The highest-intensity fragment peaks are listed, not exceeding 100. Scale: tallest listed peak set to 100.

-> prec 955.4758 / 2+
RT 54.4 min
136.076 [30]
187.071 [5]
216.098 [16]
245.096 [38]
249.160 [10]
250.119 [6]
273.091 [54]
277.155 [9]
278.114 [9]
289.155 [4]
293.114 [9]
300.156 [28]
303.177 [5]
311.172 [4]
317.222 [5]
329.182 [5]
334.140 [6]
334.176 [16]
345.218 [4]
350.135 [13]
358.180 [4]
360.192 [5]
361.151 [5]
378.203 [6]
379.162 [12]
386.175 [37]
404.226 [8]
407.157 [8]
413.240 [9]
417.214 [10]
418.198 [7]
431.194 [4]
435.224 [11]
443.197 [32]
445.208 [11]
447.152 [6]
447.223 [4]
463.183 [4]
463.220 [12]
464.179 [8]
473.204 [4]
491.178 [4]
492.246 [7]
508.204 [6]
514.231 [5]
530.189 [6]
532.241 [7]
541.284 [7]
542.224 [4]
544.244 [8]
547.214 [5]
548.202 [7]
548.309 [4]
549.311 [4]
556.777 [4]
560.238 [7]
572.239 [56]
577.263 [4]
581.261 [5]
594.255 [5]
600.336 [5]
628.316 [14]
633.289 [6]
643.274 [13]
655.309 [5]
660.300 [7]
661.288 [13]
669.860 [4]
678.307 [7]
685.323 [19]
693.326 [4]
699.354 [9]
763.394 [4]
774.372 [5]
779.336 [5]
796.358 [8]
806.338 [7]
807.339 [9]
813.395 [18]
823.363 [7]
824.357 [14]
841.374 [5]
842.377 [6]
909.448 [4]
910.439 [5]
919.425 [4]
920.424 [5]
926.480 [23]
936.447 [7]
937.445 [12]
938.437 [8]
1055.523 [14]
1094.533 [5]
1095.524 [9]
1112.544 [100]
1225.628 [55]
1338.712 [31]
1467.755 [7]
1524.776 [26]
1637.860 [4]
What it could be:
  (+26)-DMLGELLGELNASHTGAR	0.90
Theoretical neutral mass: 1908.9364 Da; Precursor error: +0.4 ppm; Share of listed intensity explained: 56%; Bond coverage: 14 of 17; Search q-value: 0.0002; Order taken from the database: D1-M2, G16-R18
Identified fragments: [(187.071, "GE internal"), (245.096, "a2"), (273.091, "b2"), (300.156, "LGE internal"), (303.177, "y3"), (358.180, "a3"), (386.175, "b3"), (404.226, "y4"), (413.240, "LGEL internal"), (431.194, "MLGE internal"), (443.197, "b4"), (541.284, "y5"), (544.244, "a5"), (556.777, "y11^2+"), (572.239, "b5"), (628.316, "y6"), (669.860, "y13^2+"), (685.323, "b6"), (699.354, "y7"), (813.395, "y8"), (909.448, "y9-NH3"), (926.480, "y9"), (1055.523, "y10"), (1094.533, "y11-H2O"), (1095.524, "y11-NH3"), (1112.544, "y11"), (1225.628, "y12"), (1338.712, "y13"), (1467.755, "y14"), (1524.776, "y15"), (1637.860, "y16")]

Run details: Sample organism: Prevotella intermedia ATCC 25611 = DSM 20706. Sample conditions: strain: ATCC 25611. Protease: trypsin. For these measurements the instrument was Orbitrap Fusion Lumos.